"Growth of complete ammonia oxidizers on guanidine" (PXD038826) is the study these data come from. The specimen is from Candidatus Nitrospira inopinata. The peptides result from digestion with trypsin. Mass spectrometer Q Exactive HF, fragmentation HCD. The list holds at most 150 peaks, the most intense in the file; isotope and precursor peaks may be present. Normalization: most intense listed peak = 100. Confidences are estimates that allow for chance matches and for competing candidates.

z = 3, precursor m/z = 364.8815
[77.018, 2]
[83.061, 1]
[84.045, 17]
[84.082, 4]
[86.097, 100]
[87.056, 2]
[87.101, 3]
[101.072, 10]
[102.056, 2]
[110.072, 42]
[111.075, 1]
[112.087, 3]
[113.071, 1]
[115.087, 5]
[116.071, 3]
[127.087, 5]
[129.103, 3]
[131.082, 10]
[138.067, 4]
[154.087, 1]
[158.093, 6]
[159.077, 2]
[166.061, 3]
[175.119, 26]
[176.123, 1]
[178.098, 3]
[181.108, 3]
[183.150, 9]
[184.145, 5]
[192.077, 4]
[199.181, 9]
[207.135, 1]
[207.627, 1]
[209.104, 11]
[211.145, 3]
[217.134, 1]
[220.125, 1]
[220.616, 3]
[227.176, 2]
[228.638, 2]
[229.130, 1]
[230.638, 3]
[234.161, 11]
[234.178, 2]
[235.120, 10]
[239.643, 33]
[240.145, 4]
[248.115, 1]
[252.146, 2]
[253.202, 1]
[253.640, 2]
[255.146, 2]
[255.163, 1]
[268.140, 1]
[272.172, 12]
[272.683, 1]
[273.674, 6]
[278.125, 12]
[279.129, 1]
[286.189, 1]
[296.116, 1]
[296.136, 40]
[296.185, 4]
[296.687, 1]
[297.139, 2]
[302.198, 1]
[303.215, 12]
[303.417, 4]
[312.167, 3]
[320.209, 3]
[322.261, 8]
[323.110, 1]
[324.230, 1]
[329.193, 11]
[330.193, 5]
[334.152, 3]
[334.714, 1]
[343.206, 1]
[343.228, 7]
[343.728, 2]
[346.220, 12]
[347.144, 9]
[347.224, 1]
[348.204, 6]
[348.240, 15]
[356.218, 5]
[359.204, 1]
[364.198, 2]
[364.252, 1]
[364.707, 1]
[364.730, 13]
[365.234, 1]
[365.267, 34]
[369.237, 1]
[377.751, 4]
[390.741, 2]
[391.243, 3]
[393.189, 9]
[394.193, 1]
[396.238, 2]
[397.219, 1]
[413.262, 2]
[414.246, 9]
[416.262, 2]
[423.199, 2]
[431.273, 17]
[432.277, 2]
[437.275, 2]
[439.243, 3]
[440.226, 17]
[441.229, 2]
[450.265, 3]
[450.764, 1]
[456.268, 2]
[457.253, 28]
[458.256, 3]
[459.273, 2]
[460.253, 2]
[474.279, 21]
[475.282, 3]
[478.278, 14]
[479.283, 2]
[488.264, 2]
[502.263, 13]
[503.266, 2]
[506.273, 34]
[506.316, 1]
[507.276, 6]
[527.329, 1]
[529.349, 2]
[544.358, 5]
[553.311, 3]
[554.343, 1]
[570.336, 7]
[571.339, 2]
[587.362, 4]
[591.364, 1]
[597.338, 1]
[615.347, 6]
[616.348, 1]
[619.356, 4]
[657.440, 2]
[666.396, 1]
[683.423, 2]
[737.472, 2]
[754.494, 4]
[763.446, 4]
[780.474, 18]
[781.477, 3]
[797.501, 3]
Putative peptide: SAHPLLQK(carb)R - very likely, 90%
Modified residues: carbamylation on K8 | Elemental formula: C47H81N17O13 | Calculated monoisotopic mass: 1091.6200 Da | Bonds covered: 7 of 8 | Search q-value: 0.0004 | From protein: ATP synthase gamma chain (atpG, A0A0S4KUZ1) | Residues: 63-71
Labelled peaks: 84.05 is imm(Q-NH3), 86.10 is imm(L/I), 87.10 is imm(L/I) isotope, 101.07 is imm(Q), 110.07 is imm(H), 111.08 is imm(H) isotope, 112.09 is imm(R-NH3), 131.08 is a2, 158.09 is y1-NH3, 159.08 is b2, 175.12 is y1, 176.12 is y1 isotope, 181.11 is internal AH-CO, 183.15 is internal PL-CO, 199.18 is internal LL-CO, 209.10 is internal AH, 211.15 is internal PL, 227.18 is internal LL, 229.13 is y3-NH3 2+, 235.12 is internal HP, 253.64 is b5 2+, 268.14 is a3, 278.13 is b3-H2O, 279.13 is b3-H2O isotope, 296.14 is b3, 297.14 is b3 isotope, 324.23 is internal PLL, 329.19 is y2-NH3, 330.19 is y2-NH3 isotope, 346.22 is y2, 347.22 is y2 isotope, 348.20 is internal HPL, 359.20 is parent-NH3 3+, 390.74 is y6-NH3 2+, 393.19 is b4, 394.19 is b4 isotope, 456.27 is y3-H2O, 457.25 is y3-NH3, 458.26 is y3-NH3 isotope, 459.27 is y7-NH3 2+, 474.28 is y3, 475.28 is y3 isotope, 478.28 is a5, 479.28 is a5 isotope, 488.26 is b5-H2O, 506.27 is b5, 507.28 is b5 isotope, 570.34 is y4-NH3, 571.34 is y4-NH3 isotope, 587.36 is y4, 591.36 is a6, 619.36 is b6, 683.42 is y5-NH3, 780.47 is y6-NH3, 781.48 is y6-NH3 isotope, 797.50 is y6